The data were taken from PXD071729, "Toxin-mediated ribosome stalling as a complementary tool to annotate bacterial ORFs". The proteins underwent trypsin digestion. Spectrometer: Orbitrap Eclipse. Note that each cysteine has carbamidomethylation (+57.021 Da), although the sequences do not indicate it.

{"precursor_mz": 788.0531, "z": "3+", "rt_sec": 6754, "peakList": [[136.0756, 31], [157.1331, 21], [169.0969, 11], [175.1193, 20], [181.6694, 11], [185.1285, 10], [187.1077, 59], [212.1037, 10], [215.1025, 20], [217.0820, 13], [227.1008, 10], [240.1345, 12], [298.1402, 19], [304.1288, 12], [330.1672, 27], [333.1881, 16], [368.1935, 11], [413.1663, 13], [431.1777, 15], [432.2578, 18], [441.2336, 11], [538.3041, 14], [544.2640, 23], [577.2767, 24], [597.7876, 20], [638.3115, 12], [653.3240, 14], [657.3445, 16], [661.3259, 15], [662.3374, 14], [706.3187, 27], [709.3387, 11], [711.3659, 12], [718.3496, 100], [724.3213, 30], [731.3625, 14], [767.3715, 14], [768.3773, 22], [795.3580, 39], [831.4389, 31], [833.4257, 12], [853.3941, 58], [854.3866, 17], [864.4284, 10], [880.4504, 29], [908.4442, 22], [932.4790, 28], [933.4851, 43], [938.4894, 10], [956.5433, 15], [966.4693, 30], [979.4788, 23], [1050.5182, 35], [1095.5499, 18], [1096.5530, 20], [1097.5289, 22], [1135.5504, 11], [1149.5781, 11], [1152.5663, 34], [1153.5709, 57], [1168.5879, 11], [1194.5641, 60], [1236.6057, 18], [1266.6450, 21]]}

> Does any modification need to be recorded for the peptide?
No.

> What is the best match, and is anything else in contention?
#1 AIDPNSIGAVTEPMLFEWTDR (99%)

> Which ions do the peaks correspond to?
157.13 -> a2, 175.12 -> y1, 185.13 -> b2, 330.17 -> internal-VTE, 577.28 -> y4, 597.79 -> y9++, 706.32 -> y5, 711.37 -> b7, 768.38 -> b8, 853.39 -> y6, 938.49 -> b10, 966.47 -> y7, 1097.53 -> y8, 1168.59 -> b12, 1194.56 -> y9
Looks chimeric with: DVPAAQAVDNILGYTIGNDVSAR (3+, m/z 787.07): 215.10 -> b2, 333.19 -> y3, 432.26 -> y4, 653.32 -> b7, 661.33 -> y6, 718.35 -> y7, 831.44 -> y8, 932.48 -> y9, 1095.55 -> y10, 1152.57 -> y11